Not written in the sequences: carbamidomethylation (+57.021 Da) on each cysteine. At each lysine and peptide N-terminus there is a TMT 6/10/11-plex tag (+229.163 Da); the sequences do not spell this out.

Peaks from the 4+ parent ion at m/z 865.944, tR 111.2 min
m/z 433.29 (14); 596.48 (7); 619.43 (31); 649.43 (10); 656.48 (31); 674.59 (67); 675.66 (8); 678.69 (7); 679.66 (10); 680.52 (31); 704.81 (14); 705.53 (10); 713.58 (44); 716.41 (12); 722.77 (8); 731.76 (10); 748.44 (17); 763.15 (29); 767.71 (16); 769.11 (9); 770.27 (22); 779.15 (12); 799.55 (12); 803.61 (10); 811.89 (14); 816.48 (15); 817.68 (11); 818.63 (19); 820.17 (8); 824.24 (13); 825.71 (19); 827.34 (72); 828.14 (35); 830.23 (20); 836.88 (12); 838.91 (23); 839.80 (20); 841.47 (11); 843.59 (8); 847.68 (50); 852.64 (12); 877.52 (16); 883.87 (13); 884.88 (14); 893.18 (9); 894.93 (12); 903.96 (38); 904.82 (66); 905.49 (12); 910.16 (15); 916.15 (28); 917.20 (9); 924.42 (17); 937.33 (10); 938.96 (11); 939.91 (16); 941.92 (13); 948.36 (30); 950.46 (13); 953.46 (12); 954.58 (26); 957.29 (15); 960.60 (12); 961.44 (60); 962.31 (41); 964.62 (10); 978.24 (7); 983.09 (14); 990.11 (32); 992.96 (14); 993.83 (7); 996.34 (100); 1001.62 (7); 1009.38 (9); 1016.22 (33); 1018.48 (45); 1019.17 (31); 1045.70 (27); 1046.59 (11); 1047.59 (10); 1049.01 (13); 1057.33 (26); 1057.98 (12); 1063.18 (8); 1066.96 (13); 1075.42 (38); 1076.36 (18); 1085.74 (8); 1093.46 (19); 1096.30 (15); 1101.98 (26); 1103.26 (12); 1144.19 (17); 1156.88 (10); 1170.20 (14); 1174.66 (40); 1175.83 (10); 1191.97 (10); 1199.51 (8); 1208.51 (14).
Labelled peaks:
433.29 → y2 +GK
619.43 → y3 +W
748.44 → y4 +E
877.52 → y5 +E
674.59 → y7^2+ +KI
847.68 → y10^2+ +CAD
961.44 → y12^2+ +DI
1018.48 → y13^2+ +L
1075.42 → y14^2+ +N(deam)
1144.19 → y15^2+ +H
716.41 → b5
1045.70 → b8 +SLE
1174.66 → b9 +E
656.48 → b10^2+ +H
964.62 → b15^2+
948.36 → b21^3+
1046.59 → b8 iso1
1175.83 → b9 iso1
Candidates, best first:
1. GQTAESLEEHN(deam)LDICADKIEEWGK	90%
Chemical formula: C141[13C]12H241N34[15N]3O51S
Theoretical neutral mass: 3459.7437 Da
Backbone bonds with an ion: 13 of 23
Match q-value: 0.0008
Protein: NADPH oxidase 2 (Cybb, Q61093)
Precursor neutral mass: 3459.747 Da

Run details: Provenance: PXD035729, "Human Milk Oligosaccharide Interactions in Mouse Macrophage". The analysed material came from Mus musculus. Sample conditions: strain: RAW 264.7; material: macrophage cells; extract: streptavidin enrichment of probe-crosslinked proteins. The peptides result from digestion with trypsin. Fragmentation was done with CID. Fragment masses are of low resolution, good to about 0.5 m/z.